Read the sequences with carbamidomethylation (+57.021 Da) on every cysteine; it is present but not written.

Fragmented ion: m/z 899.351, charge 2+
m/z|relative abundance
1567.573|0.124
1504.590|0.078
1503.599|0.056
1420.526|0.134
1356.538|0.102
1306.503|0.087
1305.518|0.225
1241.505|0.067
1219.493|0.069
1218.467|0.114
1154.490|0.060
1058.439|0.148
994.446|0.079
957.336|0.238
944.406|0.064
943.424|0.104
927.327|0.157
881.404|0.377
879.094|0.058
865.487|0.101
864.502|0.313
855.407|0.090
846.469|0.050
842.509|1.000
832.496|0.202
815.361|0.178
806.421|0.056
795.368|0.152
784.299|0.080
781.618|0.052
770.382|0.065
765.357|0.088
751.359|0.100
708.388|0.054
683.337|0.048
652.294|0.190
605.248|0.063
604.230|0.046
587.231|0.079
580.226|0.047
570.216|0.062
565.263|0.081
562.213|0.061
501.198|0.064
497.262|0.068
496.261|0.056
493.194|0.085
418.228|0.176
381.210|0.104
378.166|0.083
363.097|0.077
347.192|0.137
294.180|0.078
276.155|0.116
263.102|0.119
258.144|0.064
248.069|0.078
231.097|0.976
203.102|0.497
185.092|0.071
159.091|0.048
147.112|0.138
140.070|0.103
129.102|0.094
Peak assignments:
* 129.102 = y1-H2O
* 147.112 = y1
* 203.102 = a2
* 231.097 = b2
* 248.069 = int. SC
* 258.144 = y2-H2O
* 263.102 = int. FD
* 276.155 = y2
* 347.192 = y3
* 363.097 = int. DSC
* 378.166 = b3
* 418.228 = y4
* 493.194 = b4
* 562.213 = b5-H2O
* 565.263 = y5
* 580.226 = b5
* 652.294 = y6
* 751.359 = y7-CH4SO
* 784.299 = y13++
* 815.361 = y7
* 943.424 = y8
* 994.446 = y9-CH4SO
* 1058.439 = y9
* 1154.490 = y10-CH4SO
* 1218.467 = y10
* 1241.505 = y11-CH4SO
* 1305.518 = y11
* 1306.503 = y11 isotope
* 1356.538 = y12-CH4SO
* 1420.526 = y12
* 1503.599 = y13-CH4SO
* 1504.590 = y13-CH4SO isotope
* 1567.573 = y13
Proposed peptide: TEFDSCDQYSM[Oxidation]AAEK
Certainty: high
Other possibilities: n/a
Elemental formula: C73H108N18O31S2
Calculated mass: 1796.6869 Da
Intensity explained: 54%
Protein match: Brefeldin A-inhibited guanine nucleotide-exchange protein 3 (ARFGEF3, Q5TH69)
Protein's organism: Homo sapiens
Order not fixed by the main ion series: T1-E2

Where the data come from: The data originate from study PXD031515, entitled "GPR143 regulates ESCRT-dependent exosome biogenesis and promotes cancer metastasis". Sample from Homo sapiens. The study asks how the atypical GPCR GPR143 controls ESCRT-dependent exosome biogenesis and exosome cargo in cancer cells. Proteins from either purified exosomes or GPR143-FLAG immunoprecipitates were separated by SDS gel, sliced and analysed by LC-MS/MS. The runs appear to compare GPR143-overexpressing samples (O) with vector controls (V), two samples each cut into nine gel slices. Measured on Q Exactive.